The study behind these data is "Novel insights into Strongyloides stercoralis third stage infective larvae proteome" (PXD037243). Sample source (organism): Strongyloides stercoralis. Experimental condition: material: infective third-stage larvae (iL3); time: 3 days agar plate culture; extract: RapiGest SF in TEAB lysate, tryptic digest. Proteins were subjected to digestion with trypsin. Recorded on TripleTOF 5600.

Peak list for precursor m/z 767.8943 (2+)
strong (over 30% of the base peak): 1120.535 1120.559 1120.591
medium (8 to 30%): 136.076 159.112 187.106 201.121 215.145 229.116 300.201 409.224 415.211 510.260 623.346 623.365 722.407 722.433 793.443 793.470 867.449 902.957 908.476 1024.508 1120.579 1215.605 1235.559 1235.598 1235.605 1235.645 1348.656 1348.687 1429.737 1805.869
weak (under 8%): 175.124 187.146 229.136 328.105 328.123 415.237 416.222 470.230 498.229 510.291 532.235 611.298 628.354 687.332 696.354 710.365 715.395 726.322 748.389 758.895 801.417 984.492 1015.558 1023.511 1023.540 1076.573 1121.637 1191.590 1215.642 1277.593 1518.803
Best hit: SVLDPDDAVITAYR
Confidence in the match: secure, 99%
Could also be: none close
Mods: none
Molecular formula: C67H107N17O24
Error: +4.3 ppm
Share of listed intensity explained: 43%
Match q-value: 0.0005
From protein: Pyruvate dehydrogenase E1 component subunit alpha (A0A0K0EKS3)
Species: Strongyloides stercoralis
Measured neutral mass: 1533.774 Da
Order taken from the database: S1-V2, A12-R14
Peak identities: 136.076 is immonium Y; 159.112 is a2; 187.106 is b2; 201.121 is int LD-28; 229.116 is int LD; 409.224 is y3; 415.211 is b4; 510.260 is y4; 611.298 is int PDDAVI; 623.346 is y5; 722.407 is y6; 758.895 is prec-18(2+); 793.470 is y7; 908.476 is y8; 1023.511 is y9; 1120.559 is y10; 1235.598 is y11; 1348.687 is y12; 1429.737 is y13-18